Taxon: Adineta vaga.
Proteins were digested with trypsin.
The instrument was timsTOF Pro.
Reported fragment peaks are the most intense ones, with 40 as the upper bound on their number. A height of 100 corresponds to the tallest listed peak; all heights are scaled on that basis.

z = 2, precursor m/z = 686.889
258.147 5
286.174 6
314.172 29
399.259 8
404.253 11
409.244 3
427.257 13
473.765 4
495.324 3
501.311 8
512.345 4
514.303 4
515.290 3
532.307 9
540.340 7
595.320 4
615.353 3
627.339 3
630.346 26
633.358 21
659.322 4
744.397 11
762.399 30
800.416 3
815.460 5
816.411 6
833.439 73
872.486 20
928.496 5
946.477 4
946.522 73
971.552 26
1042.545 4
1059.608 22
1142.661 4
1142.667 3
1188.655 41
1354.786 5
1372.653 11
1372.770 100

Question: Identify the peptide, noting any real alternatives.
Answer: LAEILAETQKEK [confident]

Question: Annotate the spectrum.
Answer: 258.147 is y2-18; 286.174 is a3; 314.172 is b3; 399.259 is a4; 404.253 is y3; 409.244 is b4-18; 427.257 is b4; 473.765 is y8(2+); 512.345 is a5; 514.303 is y4-18; 532.307 is y4; 540.340 is b5; 615.353 is y5-18; 630.346 is y11(2+); 633.358 is y5; 744.397 is y6-18; 762.399 is y6; 816.411 is y7-17; 833.439 is y7; 946.522 is y8; 1059.608 is y9; 1188.655 is y10; 1372.770 is precursor

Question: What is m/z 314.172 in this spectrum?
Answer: You are looking at b3 at m/z 314.172, which corresponds to the first 3 residues (LAE), charge 1+.

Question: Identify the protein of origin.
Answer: V-type proton ATPase subunit H (EDS130_LOCUS11174, A0A814BI31, Adineta ricciae), residues 276 to 287.